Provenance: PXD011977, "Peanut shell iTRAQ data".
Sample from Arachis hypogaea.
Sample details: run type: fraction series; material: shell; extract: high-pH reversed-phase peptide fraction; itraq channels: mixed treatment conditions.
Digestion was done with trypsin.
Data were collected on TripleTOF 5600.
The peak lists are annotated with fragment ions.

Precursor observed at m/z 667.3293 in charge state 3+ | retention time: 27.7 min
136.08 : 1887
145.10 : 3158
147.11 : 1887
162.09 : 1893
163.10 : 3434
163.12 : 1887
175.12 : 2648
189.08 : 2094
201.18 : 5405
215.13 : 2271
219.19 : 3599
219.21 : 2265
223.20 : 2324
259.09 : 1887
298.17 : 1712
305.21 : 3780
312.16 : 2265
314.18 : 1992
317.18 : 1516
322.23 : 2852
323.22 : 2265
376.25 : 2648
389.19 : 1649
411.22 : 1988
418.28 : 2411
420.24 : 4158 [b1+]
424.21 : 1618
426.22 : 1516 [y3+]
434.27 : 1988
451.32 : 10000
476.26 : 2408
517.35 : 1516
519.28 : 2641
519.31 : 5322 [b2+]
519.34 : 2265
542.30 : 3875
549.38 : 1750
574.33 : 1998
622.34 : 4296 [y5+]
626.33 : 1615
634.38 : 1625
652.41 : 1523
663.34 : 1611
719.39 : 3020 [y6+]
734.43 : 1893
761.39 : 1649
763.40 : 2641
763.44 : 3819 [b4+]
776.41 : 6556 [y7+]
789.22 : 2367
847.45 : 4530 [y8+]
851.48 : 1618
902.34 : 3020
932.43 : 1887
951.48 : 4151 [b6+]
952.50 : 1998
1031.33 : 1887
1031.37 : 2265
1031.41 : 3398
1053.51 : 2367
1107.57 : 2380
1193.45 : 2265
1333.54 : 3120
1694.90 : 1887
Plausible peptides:
1. [+304.2054]-DVPFMGMAAGPPVHNR (very strong, 99%)
Chemical formula: C81[13C]7H138N25[15N]O23S2; Calculated mass: 1999.0075 Da; Precursor mass error: -20.7 ppm; Bonds covered: 9 of 15; Precursor neutral mass: 1998.966 Da; Stretches of unproven order: P3-F4, M5-G6, M7-A8, P12-V13, H14-R16